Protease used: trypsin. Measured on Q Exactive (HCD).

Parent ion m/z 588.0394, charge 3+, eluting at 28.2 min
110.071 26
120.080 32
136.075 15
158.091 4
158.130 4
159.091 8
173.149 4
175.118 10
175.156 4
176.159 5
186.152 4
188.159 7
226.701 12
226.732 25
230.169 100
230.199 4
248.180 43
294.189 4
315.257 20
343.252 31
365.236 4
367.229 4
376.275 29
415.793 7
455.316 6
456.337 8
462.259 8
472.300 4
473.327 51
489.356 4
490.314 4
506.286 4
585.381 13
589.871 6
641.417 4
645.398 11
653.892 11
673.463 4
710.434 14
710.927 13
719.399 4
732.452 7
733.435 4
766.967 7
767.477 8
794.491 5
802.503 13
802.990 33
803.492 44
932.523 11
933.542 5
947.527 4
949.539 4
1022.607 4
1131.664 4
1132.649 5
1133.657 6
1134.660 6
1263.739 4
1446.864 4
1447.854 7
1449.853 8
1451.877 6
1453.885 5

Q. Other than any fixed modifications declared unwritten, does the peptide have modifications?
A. Yes, record a TMT 6/10/11-plex tag on the N-terminus, a TMT 6/10/11-plex tag on K7 and a TMT 6/10/11-plex tag on K9.

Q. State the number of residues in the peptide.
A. It contains 9 residues.

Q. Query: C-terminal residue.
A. Lysine [K].

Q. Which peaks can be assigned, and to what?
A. y(1) at 376.275, y(2) at 473.327, y(3)^2 at 415.793, y(7)^2 at 653.892, y(8)^2 at 710.434, b(1) at 343.252, b(2) at 456.337, b(3) at 585.381, b(4) at 732.452, b(5) at 803.492, b(6) at 932.523, b(7)^2 at 645.398, y(2)-H2O at 455.316, a(1) at 315.257, F immonium at 120.080, whole tag at 230.169, y(8)^2 M+1 at 710.927, b(6) M+1 at 933.542

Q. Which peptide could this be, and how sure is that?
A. [TMT6plex]-IIEFAEK[TMT6plex]PK[TMT6plex]
Confidence: confident, 99%

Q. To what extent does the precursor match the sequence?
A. The computed m/z is 588.0409; the error is therefore -2.6 ppm.

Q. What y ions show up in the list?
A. y1, y2, y3, y7 and y8.

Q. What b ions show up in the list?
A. b1, b2, b3, b4, b5, b6 and b7.